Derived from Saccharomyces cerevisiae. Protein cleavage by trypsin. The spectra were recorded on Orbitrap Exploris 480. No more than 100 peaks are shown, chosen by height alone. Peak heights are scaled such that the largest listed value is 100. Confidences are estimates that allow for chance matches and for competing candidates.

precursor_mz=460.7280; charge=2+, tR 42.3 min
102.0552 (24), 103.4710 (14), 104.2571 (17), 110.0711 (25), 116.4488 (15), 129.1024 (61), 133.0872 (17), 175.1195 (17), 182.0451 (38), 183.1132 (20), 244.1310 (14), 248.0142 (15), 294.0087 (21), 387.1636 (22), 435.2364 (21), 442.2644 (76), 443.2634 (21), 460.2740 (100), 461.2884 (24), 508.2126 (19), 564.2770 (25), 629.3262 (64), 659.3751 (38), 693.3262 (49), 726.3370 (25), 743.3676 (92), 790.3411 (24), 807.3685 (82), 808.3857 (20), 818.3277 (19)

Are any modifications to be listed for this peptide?
Yes, this peptide carries oxidation on M5.

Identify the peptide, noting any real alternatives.
INEEM(ox)IR
Conf.: 99%

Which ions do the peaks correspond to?
imm(E) 102.0552; y1 175.1195; y3 435.2364; y4 564.2770; y5-CH4SO 629.3262; y5 693.3262; y6-CH4SO 743.3676; y6-NH3 790.3411; y6 807.3685

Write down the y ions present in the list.
y1, y3, y4, y5 and y6.

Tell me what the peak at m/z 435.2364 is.
The peak at m/z 435.2364 comes from y3, that is, the last 3 residues (MIR), charge 1+.